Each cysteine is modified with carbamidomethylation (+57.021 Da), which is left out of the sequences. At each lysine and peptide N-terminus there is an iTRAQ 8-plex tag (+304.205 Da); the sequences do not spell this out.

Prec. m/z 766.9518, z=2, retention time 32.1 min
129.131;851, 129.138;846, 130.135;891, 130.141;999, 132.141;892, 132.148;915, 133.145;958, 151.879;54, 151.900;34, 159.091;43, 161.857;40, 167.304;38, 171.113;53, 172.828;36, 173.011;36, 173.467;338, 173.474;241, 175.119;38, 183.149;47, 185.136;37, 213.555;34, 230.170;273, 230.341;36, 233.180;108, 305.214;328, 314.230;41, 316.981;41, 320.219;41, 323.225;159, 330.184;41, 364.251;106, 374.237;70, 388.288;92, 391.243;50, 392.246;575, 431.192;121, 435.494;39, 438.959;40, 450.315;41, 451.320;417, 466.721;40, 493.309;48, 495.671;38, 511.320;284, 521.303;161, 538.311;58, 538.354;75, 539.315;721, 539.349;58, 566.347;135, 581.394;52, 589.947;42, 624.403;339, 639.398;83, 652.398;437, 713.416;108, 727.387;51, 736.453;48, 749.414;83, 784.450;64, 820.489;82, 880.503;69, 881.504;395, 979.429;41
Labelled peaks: 451.320 y1; 566.347 y2; 713.416 y3; 784.450 y4; 881.504 y5; 392.246 b1; 539.315 b2; 652.398 b3; 820.489 b5; 521.303 b2-H2O; 364.251 a1; 511.320 a2; 624.403 a3; 431.192 int PAFD; 305.214 whole tag
First choice: SFLPAFDK
Chance of being right: 0.99
Precursor mass error: +2.0 ppm | Bond coverage: 7 of 7 | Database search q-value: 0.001 | From protein: Cytoplasmic 60S subunit biogenesis factor REI1 (REI1, P38344) | Species: Saccharomyces cerevisiae | Stretches of unproven order: none

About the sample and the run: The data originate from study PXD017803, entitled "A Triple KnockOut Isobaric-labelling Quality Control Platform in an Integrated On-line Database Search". Organism(s): Saccharomyces cerevisiae. The peptides come from proteins digested with trypsin. Dissociation method: HCD.